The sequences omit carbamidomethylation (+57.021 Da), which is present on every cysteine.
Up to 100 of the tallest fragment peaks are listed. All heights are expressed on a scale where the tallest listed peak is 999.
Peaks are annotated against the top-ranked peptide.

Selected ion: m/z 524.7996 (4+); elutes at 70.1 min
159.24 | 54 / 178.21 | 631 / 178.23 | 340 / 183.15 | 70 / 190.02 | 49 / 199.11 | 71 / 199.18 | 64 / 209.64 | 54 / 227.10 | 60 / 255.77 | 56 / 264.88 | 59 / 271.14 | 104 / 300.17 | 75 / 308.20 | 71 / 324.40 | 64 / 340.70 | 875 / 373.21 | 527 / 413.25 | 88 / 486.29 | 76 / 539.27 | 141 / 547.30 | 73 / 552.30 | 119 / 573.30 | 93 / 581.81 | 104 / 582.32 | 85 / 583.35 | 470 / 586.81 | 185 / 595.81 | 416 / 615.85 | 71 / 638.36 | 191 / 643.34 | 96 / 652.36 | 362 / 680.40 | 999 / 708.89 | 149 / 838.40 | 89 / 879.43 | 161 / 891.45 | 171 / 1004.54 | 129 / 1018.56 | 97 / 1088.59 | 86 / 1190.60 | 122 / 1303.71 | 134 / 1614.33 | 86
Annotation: 373.21 y3 | 486.29 y4 | 583.35 y5 | 680.40 y6 | 340.70 y6²⁺ | 300.17 b2 | 413.25 b3 | 879.43 b7 | 539.27 b9²⁺ | 1190.60 b10 | 595.81 b10²⁺ | 1303.71 b11 | 652.36 b11²⁺ | 708.89 b12²⁺ | 586.81 b10-H2O²⁺ | 643.34 b11-H2O²⁺ | 199.11 int(PT) | 227.10 int(PE) | 308.20 int(IPP)
Top hit: GK[+114.0429]LEEAHPTLIIPPLPEK (0.99)
Elemental formula: C96H158N24O28
Explained intensity: 63%
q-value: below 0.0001
Protein match: Sorting nexin-7 (SNX7, Q9UNH6)
Taxon: Homo sapiens
Observed mass: 2095.169 Da

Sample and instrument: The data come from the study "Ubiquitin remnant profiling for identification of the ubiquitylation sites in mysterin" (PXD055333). Organism(s): Homo sapiens. The sample: strain: HEK293T; material: cells; genotype: mysterin RING finger mutant (H4014N) overexpression; extract: K-ε-GG ubiquitin remnant peptide enrichment. The peptides come from proteins digested with trypsin. Spectra from Orbitrap Fusion Lumos, fragmentation method HCD.